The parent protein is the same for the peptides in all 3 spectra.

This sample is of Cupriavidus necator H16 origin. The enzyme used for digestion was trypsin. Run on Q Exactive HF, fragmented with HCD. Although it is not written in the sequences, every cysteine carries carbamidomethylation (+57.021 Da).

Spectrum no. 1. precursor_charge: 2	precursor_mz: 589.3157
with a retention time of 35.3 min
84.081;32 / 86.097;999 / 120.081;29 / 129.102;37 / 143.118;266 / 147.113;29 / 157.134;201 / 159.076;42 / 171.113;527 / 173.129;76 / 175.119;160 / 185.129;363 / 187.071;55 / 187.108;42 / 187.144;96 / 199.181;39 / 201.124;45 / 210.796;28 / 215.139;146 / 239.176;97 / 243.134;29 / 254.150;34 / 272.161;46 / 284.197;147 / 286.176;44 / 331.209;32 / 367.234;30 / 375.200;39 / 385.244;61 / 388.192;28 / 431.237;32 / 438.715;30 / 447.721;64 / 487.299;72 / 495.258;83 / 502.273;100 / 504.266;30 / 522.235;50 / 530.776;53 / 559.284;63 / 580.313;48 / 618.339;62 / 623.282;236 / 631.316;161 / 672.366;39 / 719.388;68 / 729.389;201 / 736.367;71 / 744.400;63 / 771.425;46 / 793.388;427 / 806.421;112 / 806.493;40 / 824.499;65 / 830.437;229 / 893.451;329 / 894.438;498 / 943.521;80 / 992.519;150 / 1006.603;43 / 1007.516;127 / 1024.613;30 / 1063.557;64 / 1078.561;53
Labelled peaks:
imm(L/I)	86.097
a(2)	143.118
internal AL-CO	157.134
internal TG	159.076
b(2)	171.113
y(1)	175.119
internal AL	185.129
internal LT-CO	187.144
internal LT	215.139
internal LTG-H2O	254.150
internal LTG	272.161
b(3)	284.197
internal ALT	286.176
b(4)-H2O	367.234
y(3)	375.200
b(4)	385.244
y(7)-H2O²⁺	388.192
y(8)-H2O²⁺	438.715
y(8)²⁺	447.721
y(9)-H2O²⁺	495.258
y(9)²⁺	504.266
y(4)	522.235
y(10)-H2O²⁺	530.776
y(5)-CH4SO	559.284
precursor-H2O²⁺	580.313
y(5)	623.282
y(6)-CH4SO	672.366
y(7)-CH4SO	729.389
y(6)	736.367
y(7)	793.388
y(8)-CH4SO	830.437
y(8)	894.438
y(9)-CH4SO	943.521
y(9)	1007.516
y(10)	1078.561
Interpretation: VALTGLTM(+15.99)AER 99%
Probable second peptide in the scan: LLARPTATLSLEAQQR, 3+, precursor 590.01. Ions: y(3) 431.237, y(4) 502.273, y(5) 631.316, y(6) 744.400, b(8) 824.499, b(10) 1024.613

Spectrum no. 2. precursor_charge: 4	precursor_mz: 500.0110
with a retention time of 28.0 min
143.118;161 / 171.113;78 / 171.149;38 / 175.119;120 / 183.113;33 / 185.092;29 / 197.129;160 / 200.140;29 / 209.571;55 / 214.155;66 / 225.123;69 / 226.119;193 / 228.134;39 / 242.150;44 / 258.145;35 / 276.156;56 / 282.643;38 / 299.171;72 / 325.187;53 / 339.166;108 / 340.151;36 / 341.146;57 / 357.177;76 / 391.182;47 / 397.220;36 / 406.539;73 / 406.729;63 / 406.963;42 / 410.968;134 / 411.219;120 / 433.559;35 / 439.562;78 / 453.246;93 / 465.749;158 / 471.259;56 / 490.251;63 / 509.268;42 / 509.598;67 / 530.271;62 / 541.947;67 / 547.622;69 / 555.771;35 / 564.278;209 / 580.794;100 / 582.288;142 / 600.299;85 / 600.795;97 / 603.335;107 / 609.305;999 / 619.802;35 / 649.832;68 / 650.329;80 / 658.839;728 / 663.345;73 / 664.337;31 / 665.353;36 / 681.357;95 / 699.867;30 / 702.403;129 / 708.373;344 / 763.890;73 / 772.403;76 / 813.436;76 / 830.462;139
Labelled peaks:
y(1)	175.119
internal QV-CO	200.140
a(2)	214.155
b(2)-NH3	225.123
internal PQ	226.119
internal QV	228.134
b(2)	242.150
internal VGT	258.145
internal PQV	325.187
b(3)-H2O	339.166
b(3)-NH3	340.151
internal DPQ	341.146
b(3)	357.177
y(6)²⁺	397.220
y(10)³⁺	406.539
y(14)⁴⁺	410.968
y(14)⁴⁺ M+1	411.219
y(11)³⁺	439.562
y(7)²⁺	465.749
y(8)²⁺	530.271
y(14)³⁺	547.622
b(5)-H2O	564.278
y(9)²⁺	580.794
b(5)	582.288
y(10)-H2O²⁺	600.299
y(10)-NH3²⁺	600.795
y(10)²⁺	609.305
y(11)-H2O²⁺	649.832
y(11)-NH3²⁺	650.329
y(11)²⁺	658.839
b(6)-H2O	663.345
b(6)-NH3	664.337
b(6)	681.357
y(12)-NH3²⁺	699.867
y(12)²⁺	708.373
y(13)-NH3²⁺	763.890
y(13)²⁺	772.403
Interpretation: QLDPQVVGTEHYEVARR 99%
Probable second peptide in the scan: AVQVIVDEK, 2+, precursor 500.79. Ions: b(2) 171.113, y(2) 276.156, b(3) 299.171, y(3) 391.182, y(4) 490.251, y(5) 603.335, y(6) 702.403, y(7) 830.462

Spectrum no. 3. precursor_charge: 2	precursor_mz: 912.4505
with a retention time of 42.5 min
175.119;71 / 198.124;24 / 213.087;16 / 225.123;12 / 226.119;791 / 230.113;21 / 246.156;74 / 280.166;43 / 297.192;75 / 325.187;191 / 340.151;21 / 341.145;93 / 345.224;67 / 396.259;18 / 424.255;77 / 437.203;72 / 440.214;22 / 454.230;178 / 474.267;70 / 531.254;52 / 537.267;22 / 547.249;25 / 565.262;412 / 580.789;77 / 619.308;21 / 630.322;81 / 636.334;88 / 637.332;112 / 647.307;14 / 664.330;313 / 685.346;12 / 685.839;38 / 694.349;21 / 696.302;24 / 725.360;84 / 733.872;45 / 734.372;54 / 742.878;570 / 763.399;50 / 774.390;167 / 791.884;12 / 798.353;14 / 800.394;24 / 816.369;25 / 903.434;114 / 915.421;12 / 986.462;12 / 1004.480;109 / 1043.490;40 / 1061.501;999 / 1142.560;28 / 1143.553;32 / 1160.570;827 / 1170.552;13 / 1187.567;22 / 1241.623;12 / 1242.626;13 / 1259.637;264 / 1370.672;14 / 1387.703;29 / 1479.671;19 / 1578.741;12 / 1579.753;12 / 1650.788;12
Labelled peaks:
y(1)	175.119
internal PQ-CO	198.124
internal DP	213.087
b(2)	225.123
internal PQ	226.119
y(2)	246.156
internal PQV	325.187
b(3)	340.151
internal DPQ	341.145
y(3)	345.224
internal PQVV	424.255
b(4)	437.203
internal DPQV	440.214
internal LDPQ	454.230
y(4)	474.267
y(9)²⁺	531.254
a(5)	537.267
b(5)-H2O	547.249
b(5)	565.262
y(10)²⁺	580.789
y(11)²⁺	630.322
a(6)	636.334
y(5)	637.332
b(6)-NH3	647.307
b(6)	664.330
y(12)-H2O²⁺	685.346
y(12)-NH3²⁺	685.839
y(12)²⁺	694.349
y(13)-H2O²⁺	733.872
y(13)-NH3²⁺	734.372
y(13)²⁺	742.878
b(7)	763.399
y(6)	774.390
y(14)-NH3²⁺	791.884
y(14)²⁺	800.394
y(7)	903.434
y(8)-H2O	986.462
y(8)	1004.480
y(9)-H2O	1043.490
y(9)	1061.501
y(10)-H2O	1142.560
y(10)-NH3	1143.553
y(10)	1160.570
b(11)-NH3	1170.552
b(11)	1187.567
y(11)-H2O	1241.623
y(11)-H2O M+1	1242.626
y(11)	1259.637
y(12)-NH3	1370.672
y(12)	1387.703
b(13)	1479.671
b(14)	1578.741
b(14) M+1	1579.753
Interpretation: (-17.03)-QLDPQVVGTEHYEVAR 99%

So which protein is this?
ATP synthase subunit beta (atpD, Q0K5M7).

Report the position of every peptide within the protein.
VALTGLTMAER (226-236), QLDPQVVGTEHYEVAR (350-365), QLDPQVVGTEHYEVARR (350-366).

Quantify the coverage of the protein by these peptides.
Coverage: 28 of 467 residues, 6%.